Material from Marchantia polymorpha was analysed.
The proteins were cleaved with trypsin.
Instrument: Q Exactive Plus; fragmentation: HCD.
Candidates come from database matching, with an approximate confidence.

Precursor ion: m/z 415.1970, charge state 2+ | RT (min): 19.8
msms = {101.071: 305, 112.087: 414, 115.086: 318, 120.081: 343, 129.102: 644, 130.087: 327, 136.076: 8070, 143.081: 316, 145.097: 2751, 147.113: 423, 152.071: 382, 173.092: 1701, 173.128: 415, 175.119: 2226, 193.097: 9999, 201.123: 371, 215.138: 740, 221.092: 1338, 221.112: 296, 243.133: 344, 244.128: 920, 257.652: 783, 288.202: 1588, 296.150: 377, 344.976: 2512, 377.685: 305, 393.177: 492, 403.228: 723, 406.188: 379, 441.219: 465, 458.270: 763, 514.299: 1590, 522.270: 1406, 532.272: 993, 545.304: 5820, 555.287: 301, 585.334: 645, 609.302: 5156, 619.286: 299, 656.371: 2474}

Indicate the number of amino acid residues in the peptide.
7 amino acid residues.

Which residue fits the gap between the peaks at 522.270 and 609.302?
Gap 87.032: serine (S), residue mass 87.032.

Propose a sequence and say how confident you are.
1. GYSSM[Oxidation]IR (confidence 95%)

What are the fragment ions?
175.119 y1 | 288.202 y2 | 522.270 y4 | 609.302 y5 | 221.092 b2 | 458.270 y4-64 | 545.304 y5-64 | 296.150 y5-18^2+ | 377.685 y6-18^2+ | 193.097 a2 | 406.188 precursor-18^2+ | 112.087 immonium R-17 | 136.076 immonium Y
Further peaks fit a co-eluting peptide: TAAAPIER [z=2] - 173.092 b2 | 244.128 b3 | 514.299 y4 | 585.334 y5 | 656.371 y6